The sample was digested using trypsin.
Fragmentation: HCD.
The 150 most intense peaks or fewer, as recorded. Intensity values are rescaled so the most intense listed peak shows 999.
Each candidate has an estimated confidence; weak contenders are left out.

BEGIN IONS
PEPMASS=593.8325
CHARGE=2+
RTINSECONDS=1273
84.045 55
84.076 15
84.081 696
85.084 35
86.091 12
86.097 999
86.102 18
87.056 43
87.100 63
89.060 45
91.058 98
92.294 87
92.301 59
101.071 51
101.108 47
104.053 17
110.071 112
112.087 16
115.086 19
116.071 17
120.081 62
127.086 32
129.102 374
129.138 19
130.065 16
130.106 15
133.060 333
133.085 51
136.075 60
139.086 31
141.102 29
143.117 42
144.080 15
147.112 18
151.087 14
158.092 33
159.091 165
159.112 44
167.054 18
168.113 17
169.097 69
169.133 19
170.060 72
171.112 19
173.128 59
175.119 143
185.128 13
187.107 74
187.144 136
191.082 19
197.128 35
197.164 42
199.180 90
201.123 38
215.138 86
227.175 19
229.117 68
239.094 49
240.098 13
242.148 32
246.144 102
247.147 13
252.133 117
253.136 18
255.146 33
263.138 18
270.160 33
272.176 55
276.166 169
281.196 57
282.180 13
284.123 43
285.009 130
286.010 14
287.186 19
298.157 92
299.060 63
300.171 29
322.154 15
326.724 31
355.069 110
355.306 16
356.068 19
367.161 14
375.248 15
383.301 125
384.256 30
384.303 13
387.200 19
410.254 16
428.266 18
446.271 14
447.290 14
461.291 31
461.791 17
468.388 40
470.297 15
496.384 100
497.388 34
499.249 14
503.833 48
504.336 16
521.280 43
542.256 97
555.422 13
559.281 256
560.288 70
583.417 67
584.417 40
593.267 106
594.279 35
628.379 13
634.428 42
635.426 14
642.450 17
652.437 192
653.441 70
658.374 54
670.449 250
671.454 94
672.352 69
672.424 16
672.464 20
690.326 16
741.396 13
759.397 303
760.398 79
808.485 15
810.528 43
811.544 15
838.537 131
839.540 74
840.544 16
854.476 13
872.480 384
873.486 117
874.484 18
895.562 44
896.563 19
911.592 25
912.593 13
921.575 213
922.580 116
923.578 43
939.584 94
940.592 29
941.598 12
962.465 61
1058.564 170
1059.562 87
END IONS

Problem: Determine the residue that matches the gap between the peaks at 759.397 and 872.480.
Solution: The gap amounts to 113.083; the matching residue is leucine or isoleucine (L/I) at residue mass 113.084.

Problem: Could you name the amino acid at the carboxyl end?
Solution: Arginine, written R.

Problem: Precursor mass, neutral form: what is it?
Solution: (m/z − 1.00728) × 2 = 1185.650 Da.

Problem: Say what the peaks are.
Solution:
m/z 175.12: y1
m/z 276.17: y2
m/z 559.28: y5
m/z 759.40: y7
m/z 872.48: y8
m/z 1058.56: y9
m/z 428.27: b3
m/z 628.38: b5
m/z 158.09: y1-NH3
m/z 387.20: y3-H2O
m/z 542.26: y5-NH3
m/z 854.48: y8-H2O
m/z 298.16: b2-NH3
m/z 410.25: b3-H2O
m/z 101.11: a1
m/z 287.19: a2
m/z 284.12: internal PGE
m/z 84.05: imm E-H2O
m/z 84.08: imm K-NH3
m/z 86.10: imm L/I
m/z 112.09: imm R-NH3
m/z 159.09: imm W
m/z 85.08: imm K-NH3+i
m/z 87.10: imm L/I+i
m/z 560.29: y5+i
m/z 760.40: y7+i
m/z 873.49: y8+i
m/z 874.48: y8+2i
m/z 1059.56: y9+i

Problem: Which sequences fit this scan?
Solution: KWLSLPGETR, 99%

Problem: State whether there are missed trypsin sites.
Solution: 1, C-terminal to K1.

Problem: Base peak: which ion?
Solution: Identity of m/z 86.097: imm L/I - the immonium ion of leucine or isoleucine.